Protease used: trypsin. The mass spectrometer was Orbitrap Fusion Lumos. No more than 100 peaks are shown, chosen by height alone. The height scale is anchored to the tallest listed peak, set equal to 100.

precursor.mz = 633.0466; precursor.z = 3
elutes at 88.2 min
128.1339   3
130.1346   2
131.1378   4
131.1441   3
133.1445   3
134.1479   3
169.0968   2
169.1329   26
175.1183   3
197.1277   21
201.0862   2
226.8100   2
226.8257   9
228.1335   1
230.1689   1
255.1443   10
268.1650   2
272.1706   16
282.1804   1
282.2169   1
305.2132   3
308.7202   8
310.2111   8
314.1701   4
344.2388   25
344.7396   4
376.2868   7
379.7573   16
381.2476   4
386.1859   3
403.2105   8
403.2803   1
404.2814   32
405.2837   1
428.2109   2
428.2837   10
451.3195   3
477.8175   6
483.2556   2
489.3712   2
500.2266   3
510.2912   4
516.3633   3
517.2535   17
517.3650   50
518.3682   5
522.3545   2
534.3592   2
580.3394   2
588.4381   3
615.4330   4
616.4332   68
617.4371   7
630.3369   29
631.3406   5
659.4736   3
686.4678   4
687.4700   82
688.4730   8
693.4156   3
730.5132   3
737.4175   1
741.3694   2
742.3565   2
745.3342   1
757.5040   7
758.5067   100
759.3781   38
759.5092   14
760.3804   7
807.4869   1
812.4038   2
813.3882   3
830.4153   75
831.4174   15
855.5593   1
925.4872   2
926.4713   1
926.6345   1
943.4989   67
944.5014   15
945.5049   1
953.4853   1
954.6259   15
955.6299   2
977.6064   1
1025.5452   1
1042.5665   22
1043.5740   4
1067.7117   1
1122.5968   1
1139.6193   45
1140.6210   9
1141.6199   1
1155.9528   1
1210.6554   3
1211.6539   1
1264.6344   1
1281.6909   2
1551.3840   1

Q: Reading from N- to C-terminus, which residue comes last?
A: Arginine [R].

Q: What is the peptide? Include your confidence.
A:
- [TMTpro]-VIVAAPVIAELNMPR	99%

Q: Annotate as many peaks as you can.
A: 128.1339 [reporter ion], 130.1346 [reporter ion], 131.1378 [reporter ion], 131.1441 [reporter ion], 133.1445 [reporter ion], 134.1479 [reporter ion], 169.0968 [internal-AP], 169.1329 [internal-PV-CO], 175.1183 [y1], 197.1277 [internal-PV], 201.0862 [internal-AE], 228.1335 [internal-LN], 255.1443 [y2-NH3], 268.1650 [internal-APV], 272.1706 [y2], 305.2132 [whole tag], 310.2111 [internal-PVI], 314.1701 [internal-IAE], 376.2868 [a1], 381.2476 [internal-APVI], 386.1859 [y3-NH3], 403.2105 [y3], 404.2814 [b1], 405.2837 [b1 isotope], 428.2109 [internal-AELN], 489.3712 [a2], 500.2266 [y4-NH3], 510.2912 [internal-PVIAE], 517.2535 [y4], 517.3650 [b2], 518.3682 [b2 isotope], 588.4381 [a3], 616.4332 [b3], 617.4371 [b3 isotope], 630.3369 [y5], 631.3406 [y5 isotope], 659.4736 [a4], 687.4700 [b4], 688.4730 [b4 isotope], 730.5132 [a5], 741.3694 [y6-H2O], 742.3565 [y6-NH3], 758.5067 [b5], 759.3781 [y6], 759.5092 [b5 isotope], 760.3804 [y6 isotope], 812.4038 [y7-H2O], 813.3882 [y7-NH3], 830.4153 [y7], 831.4174 [y7 isotope], 855.5593 [b6], 925.4872 [y8-H2O], 926.4713 [y8-NH3], 926.6345 [a7], 943.4989 [y8], 944.5014 [y8 isotope], 945.5049 [y8 2nd isotope], 954.6259 [b7], 955.6299 [b7 isotope], 1025.5452 [y9-NH3], 1042.5665 [y9], 1043.5740 [y9 isotope], 1067.7117 [b8], 1122.5968 [y10-NH3], 1139.6193 [y10], 1140.6210 [y10 isotope], 1141.6199 [y10 2nd isotope], 1210.6554 [y11], 1211.6539 [y11 isotope], 1281.6909 [y12]